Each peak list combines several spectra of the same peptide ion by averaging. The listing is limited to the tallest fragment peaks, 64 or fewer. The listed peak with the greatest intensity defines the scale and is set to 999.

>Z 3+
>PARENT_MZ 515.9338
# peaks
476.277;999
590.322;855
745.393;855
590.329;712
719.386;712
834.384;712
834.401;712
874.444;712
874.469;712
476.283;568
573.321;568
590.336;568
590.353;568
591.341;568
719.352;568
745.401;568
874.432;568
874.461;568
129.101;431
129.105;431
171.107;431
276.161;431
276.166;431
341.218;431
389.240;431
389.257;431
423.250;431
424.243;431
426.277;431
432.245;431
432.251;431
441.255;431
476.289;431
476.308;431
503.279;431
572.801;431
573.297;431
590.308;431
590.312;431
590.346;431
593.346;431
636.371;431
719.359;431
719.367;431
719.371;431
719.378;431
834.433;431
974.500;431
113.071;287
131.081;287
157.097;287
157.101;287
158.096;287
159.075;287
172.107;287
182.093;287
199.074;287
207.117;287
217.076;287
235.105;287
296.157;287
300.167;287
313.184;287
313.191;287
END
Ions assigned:
y1-NH3: 158.10
a2: 172.11
b2-H2O: 182.09
y2: 276.17
b3-NH3: 296.16
b3: 313.18
int(AIAG): 313.19
y3: 389.26
b5-H2O: 423.25
b5: 441.26
y4: 476.28
y11-H2O++: 572.80
y5-NH3: 573.30
y5: 590.33
b7-H2O: 593.35
y6: 719.37
y7: 834.40
Best candidate: QAIAGLGTDENSLTR
Confidence: confident, 99%
Modifications: none
Formula: C63H108N20O25
Theoretical neutral mass: 1544.7794 Da
Order taken from the database: Q1-I3, A4-G5, L6-T8, T14-R15

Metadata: Material from Zea mays was analysed. Which fragmentation method? CID.